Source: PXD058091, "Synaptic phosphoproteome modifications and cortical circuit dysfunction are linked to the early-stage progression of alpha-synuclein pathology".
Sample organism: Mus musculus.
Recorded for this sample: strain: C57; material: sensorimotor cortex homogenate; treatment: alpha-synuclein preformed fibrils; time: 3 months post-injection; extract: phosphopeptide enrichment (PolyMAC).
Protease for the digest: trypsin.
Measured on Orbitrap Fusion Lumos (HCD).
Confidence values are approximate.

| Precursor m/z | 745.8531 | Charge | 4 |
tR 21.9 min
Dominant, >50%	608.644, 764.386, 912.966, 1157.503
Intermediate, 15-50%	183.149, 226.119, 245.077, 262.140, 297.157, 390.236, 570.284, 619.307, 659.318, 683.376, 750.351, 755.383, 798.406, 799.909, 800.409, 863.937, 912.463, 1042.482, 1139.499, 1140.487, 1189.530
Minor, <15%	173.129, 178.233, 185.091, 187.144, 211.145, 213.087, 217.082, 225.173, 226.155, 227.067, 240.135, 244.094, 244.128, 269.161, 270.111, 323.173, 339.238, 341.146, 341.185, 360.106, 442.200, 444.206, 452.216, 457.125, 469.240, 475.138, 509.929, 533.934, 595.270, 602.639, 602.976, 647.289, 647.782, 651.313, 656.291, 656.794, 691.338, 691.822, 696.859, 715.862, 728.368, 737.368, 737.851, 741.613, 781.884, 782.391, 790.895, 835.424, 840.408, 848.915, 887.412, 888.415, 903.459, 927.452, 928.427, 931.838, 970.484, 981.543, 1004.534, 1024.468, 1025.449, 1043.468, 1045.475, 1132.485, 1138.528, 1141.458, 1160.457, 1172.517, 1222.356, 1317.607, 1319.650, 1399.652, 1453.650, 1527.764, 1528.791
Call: KPDQTLDEDDPGAAPLKGSGTHMNDKDK - near certain, 99%
Calculated mass: 2979.3880 Da
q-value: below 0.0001
Protein match: Basigin (Bsg, P18572)
Residues the ladder does not order: K1-P2, G18-S19, G20-T21, N24-D25, D27-K28
Peak labels:
ion	m/z
y2	262.14
y3	390.24
y5	619.31
y6	750.35
y7	887.41
y7 2+	444.21
y9	1045.48
y11	1189.53
y11 2+	595.27
y12	1317.61
y12 2+	659.32
y13 2+	715.86
y14	1527.76
y14 2+	764.39
y14 3+	509.93
y15 2+	799.91
y16 2+	835.42
y17 2+	863.94
y18 2+	912.46
y18 3+	608.64
b2	226.16
b3	341.19
b4	469.24
b5	570.28
b6	683.38
b7	798.41
b8	927.45
b9	1042.48
b10	1157.50
b12 2+	656.29
b14	1453.65
y2-H2O	244.13
y11-NH3	1172.52
y14-H2O 2+	755.38
y15-H2O 2+	790.90
y18-H2O 2+	903.46
b3-H2O	323.17
b4-NH3	452.22
b4-H2O 2+	226.12
b9-H2O	1024.47
b9-NH3	1025.45
b10-H2O	1139.50
b10-NH3	1140.49
b12-H2O 2+	647.29
b12-NH3 2+	647.78
internal PL-CO	183.15
internal PD-CO	185.09
internal PL	211.15
internal PD	213.09
internal DE-CO	217.08
internal DE-H2O	227.07
internal AAP	240.14
internal DQ	244.09
internal DE	245.08
internal DPG	270.11
internal PGAA	297.16
internal PLK	339.24
internal PDQ	341.15
internal DED	360.11
b12 2+ isotope	656.79
y15 2+ isotope	800.41
y7 isotope	888.42
y18 2+ isotope	912.97